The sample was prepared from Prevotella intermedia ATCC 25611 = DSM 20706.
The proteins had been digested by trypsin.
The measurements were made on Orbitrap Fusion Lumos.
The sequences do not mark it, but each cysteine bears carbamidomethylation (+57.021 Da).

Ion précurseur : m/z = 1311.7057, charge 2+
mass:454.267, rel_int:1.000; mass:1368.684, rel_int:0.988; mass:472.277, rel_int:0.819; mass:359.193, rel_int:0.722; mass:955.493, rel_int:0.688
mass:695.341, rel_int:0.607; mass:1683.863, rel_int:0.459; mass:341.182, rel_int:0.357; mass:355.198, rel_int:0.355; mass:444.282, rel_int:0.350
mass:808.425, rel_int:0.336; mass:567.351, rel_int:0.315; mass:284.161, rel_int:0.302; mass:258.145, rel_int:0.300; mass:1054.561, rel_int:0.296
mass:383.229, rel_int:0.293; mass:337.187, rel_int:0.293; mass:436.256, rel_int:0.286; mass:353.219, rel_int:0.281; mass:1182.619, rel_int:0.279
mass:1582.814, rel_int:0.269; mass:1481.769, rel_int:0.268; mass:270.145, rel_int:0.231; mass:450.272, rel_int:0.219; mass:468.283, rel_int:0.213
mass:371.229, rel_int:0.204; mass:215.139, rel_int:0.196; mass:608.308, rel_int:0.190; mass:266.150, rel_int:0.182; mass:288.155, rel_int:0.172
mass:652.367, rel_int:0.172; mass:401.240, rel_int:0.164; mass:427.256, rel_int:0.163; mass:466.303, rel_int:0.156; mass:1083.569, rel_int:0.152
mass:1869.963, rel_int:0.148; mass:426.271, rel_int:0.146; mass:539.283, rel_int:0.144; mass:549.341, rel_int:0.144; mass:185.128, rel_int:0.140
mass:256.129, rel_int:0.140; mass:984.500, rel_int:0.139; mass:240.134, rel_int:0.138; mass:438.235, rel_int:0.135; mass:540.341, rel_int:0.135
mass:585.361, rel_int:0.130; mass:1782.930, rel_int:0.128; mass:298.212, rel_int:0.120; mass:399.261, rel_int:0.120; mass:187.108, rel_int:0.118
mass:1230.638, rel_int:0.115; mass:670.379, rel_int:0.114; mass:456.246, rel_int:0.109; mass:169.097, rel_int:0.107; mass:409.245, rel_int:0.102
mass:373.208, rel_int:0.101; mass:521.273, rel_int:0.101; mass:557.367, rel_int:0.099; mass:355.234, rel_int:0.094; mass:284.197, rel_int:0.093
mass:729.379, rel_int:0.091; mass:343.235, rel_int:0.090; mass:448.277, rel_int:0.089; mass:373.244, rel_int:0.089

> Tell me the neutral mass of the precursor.
2621.397 Da, from (m/z − 1.00728) × 2.

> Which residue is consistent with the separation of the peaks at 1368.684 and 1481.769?
The distance between the peaks is 113.085, which fits the residue mass of leucine or isoleucine (L/I), 113.084.

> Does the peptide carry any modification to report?
No, nothing to report.

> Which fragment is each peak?
* 454.267 = b5-18
* 1368.684 = y12
* 472.277 = b5
* 359.193 = internal TSVA
* 955.493 = y8
* 695.341 = y6
* 1683.863 = y15
* 355.198 = internal PASV
* 444.282 = a5
* 808.425 = y7
* 567.351 = b6-18
* 284.161 = b3-18
* 258.145 = internal SVA
* 1054.561 = y9
* 383.229 = b4-18
* 353.219 = internal AIPA
* 1182.619 = y10
* 1582.814 = y14
* 1481.769 = y13
* 270.145 = internal TSV-18
* 371.229 = internal SVAI
* 215.139 = b2
* 608.308 = y5
* 288.155 = internal TSV
* 401.240 = b4
* 1869.963 = y17
* 185.128 = internal AI
* 256.129 = internal PAS
* 240.134 = internal SVA-18
* 585.361 = b6
* 1782.930 = y16
* 187.108 = internal SV
* 456.246 = internal PASVT
* 169.097 = internal PA
* 373.208 = internal TTLG
* 557.367 = a6
* 284.197 = internal VAI
* 448.277 = y4
* 373.244 = a4

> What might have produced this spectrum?
LTSVAIPASVTTLGEQVFLSCTSLK (secure, 99%)

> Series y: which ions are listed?
y4, y5, y6, y7, y8, y9, y10, y12, y13, y14, y15, y16 and y17.